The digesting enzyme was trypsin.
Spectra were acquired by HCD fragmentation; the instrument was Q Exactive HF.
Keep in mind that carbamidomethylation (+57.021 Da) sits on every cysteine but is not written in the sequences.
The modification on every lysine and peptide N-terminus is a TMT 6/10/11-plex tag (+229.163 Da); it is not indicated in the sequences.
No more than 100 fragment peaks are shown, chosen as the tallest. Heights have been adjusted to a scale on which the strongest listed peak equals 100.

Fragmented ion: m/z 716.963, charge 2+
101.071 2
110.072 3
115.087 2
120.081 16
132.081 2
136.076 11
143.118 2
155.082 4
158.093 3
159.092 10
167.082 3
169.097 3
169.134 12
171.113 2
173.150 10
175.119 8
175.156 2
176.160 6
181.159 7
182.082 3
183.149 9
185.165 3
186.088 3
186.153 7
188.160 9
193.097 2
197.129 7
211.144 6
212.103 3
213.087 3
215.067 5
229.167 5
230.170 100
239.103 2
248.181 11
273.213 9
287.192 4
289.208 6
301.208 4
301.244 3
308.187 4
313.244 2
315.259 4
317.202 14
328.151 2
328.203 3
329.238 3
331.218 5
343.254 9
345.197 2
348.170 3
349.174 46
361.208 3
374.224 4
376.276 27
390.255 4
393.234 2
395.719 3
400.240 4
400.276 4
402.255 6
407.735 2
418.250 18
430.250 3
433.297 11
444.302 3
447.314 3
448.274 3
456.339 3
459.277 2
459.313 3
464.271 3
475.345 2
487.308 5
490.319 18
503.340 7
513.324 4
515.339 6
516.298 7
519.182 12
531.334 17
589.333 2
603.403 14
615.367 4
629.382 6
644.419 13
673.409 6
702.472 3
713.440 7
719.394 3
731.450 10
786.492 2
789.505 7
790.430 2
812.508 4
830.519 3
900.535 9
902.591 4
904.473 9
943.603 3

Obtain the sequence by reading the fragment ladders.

A neutral mass of 1431.911 Da follows from the precursor at m/z 716.963 with charge 2+.

Reading the y ions from the C-terminus, with water plus a proton (19.018) as the start:
y1 376.276: +357.258 = K(+229.16)
y2 433.297: +57.021 = G
y3 490.319: +57.022 = G
y4 603.403: +113.084 = L/I
y5 702.472: +99.069 = V
y6 789.505: +87.033 = S
y7 902.591: +113.086 = L/I
From the last y ion to the intact peptide (MH+): 530.33 = a gap, left open

b series, N-terminal residue first, counted from a proton (1.007):
b1 317.202: +316.195 = S with the terminal +229.16
b2 418.250: +101.048 = T
b3 531.334: +113.084 = L/I
b4 644.419: +113.085 = L/I
b5 731.450: +87.031 = S
b6 830.519: +99.069 = V
b7 943.603: +113.084 = L/I
MH+ minus water minus the last b ion: 471.31 = a gap that could be K(+229.16) + N

STLLSVLGGK, calculated mass 1431.907 Da, is the peptide that was matched. Note that the steps do not separate L from I.

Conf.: 0.99
Peak labels: 376.276 = y1 +K; 433.297 = y2 +G; 490.319 = y3 +G; 603.403 = y4 +L; 702.472 = y5 +V; 789.505 = y6 +S; 902.591 = y7 +L; 317.202 = b1 +S; 418.250 = b2 +T; 531.334 = b3 +L; 644.419 = b4 +L; 731.450 = b5 +S; 830.519 = b6 +V; 943.603 = b7 +L; 400.240 = b2-H2O; 513.324 = b3-H2O; 713.440 = b5-H2O; 812.508 = b6-H2O; 289.208 = a1; 390.255 = a2; 503.340 = a3; 230.170 = cleaved tag